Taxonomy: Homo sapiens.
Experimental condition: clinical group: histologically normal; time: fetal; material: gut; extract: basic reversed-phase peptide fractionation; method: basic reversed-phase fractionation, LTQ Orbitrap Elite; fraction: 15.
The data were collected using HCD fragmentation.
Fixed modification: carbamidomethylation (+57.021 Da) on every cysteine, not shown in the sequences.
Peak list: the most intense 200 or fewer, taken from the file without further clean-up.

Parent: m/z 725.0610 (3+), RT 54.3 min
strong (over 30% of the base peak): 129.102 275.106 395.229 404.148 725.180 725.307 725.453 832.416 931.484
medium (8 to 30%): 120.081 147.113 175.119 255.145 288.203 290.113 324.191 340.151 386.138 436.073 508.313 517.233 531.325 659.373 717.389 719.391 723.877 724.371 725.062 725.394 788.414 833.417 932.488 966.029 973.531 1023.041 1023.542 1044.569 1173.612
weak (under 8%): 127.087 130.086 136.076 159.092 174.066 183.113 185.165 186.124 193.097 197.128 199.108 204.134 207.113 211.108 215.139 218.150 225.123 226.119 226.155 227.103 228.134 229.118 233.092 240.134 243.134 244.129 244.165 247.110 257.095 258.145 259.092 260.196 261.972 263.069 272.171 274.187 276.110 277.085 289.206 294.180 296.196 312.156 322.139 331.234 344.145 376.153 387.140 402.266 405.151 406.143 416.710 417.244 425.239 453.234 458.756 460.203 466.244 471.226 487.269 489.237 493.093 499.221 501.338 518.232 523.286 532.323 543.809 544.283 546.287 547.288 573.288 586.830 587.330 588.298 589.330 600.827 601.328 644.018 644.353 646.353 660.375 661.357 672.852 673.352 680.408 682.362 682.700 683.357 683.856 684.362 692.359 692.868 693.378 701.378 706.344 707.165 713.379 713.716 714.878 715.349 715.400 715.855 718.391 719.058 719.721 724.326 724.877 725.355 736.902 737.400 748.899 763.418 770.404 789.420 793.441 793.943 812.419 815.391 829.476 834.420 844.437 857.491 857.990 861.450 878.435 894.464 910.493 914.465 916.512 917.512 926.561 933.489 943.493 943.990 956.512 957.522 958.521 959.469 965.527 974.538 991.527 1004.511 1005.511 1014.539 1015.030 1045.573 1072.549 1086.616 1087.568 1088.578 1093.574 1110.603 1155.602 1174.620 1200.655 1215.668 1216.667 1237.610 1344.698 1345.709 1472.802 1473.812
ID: KDSEKLKEEIGKELEELR
Match probability: 99%
Alternatives: none close
Precursor error: -1.2 ppm
Bond coverage: 16 of 17
Taxon: Homo sapiens
Observed mass: 2172.161 Da
Stretches of unproven order: S3-E4
Annotation:
175.119  y1+
288.203  y2+
417.244  y3+
546.287  y4+
659.373  y5+
788.414  y6+
916.512  y7+
458.756  y7++
973.531  y8+
487.269  y8++
1086.616  y9+
543.809  y9++
1215.668  y10+
1344.698  y11+
672.852  y11++
1472.802  y12+
736.902  y12++
793.441  y13++
857.491  y14++
965.527  y16++
644.018  y16+++
1023.041  y17++
682.362  y17+++
244.129  b2+
460.203  b4+
588.298  b5+
701.378  b6+
829.476  b7+
958.521  b8+
1087.568  b9+
544.283  b9++
1200.655  b10+
600.827  b10++
693.378  b12++
943.493  b16++
770.404  y6-H2O+
956.512  y8-NH3+
1014.539  y17-NH3++
226.119  b2-H2O+
227.103  b2-NH3+
748.899  b13-H2O++
991.527  b17-NH3++
719.058  parent-H2O+++
719.391  parent-NH3+++
725.062  parent+++
289.206  y2+ isotope
547.288  y4+ isotope
601.328  b10++ isotope
644.353  y16+++ isotope
660.375  y5+ isotope
673.352  y11++ isotope
682.700  y17+++ isotope
719.721  parent-NH3+++ isotope
737.400  y12++ isotope
789.420  y6+ isotope
793.943  y13++ isotope
857.990  y14++ isotope
917.512  y7+ isotope
943.990  b16++ isotope
957.522  y8-NH3+ isotope
966.029  y16++ isotope
974.538  y8+ isotope
1023.542  y17++ isotope
1088.578  b9+ isotope
1216.667  y10+ isotope
1345.709  y11+ isotope
1473.812  y12+ isotope